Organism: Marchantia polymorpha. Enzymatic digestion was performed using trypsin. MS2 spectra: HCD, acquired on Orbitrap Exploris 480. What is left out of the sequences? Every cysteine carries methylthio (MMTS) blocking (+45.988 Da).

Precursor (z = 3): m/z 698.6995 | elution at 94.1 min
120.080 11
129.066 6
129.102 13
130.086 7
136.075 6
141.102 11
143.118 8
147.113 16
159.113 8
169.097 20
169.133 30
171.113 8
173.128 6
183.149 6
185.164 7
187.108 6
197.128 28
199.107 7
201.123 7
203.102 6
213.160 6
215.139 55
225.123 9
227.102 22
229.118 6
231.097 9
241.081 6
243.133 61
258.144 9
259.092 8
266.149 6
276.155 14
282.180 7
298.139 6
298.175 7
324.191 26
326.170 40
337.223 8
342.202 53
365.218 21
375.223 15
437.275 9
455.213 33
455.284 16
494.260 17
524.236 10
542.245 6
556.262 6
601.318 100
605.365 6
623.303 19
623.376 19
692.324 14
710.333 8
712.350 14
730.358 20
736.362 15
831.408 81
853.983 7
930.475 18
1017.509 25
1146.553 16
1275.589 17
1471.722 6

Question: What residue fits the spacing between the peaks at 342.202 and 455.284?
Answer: A residue mass of 113.084, that of leucine or isoleucine (L/I), matches the observed gap of 113.082.

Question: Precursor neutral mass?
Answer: 2093.077 Da, the result of (m/z minus 1.00728) times 3.

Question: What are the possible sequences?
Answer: EIVLPAPVEESVTEPEVEK
Conf.: very strong

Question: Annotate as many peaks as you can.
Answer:
129.102 y1-H2O
130.086 y1-NH3
141.102 internal PA-CO
147.113 y1
159.113 internal SV-CO
169.097 internal PA
169.133 internal PV-CO
173.128 internal VT-CO
185.164 internal IV-CO
187.108 internal SV
197.128 internal PV
199.107 internal EP-CO
201.123 internal VT
203.102 internal TE-CO
213.160 internal IV
215.139 a2
225.123 b2-H2O
227.102 internal EP
229.118 internal VE
231.097 internal TE
241.081 internal EE-H2O
243.133 b2
258.144 y2-H2O
259.092 internal EE
266.149 internal PAP
276.155 y2
282.180 internal LPA
324.191 b3-H2O
326.170 internal PVE
342.202 b3
365.218 internal PAPV
375.223 y3
437.275 b4-H2O
455.213 internal PVEE
455.284 b4
494.260 internal PAPVE
542.245 internal PVEES
601.318 y5
605.365 b6-H2O
623.303 internal PAPVEE
623.376 b6
712.350 y6-H2O
730.358 y6
736.362 y13(2+)
831.408 y7
930.475 y8
1017.509 y9
1146.553 y10
1275.589 y11
1471.722 y13

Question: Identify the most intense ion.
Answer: Peak m/z 601.318 -> y5: the last 5 residues (PEVEK), charge 1+.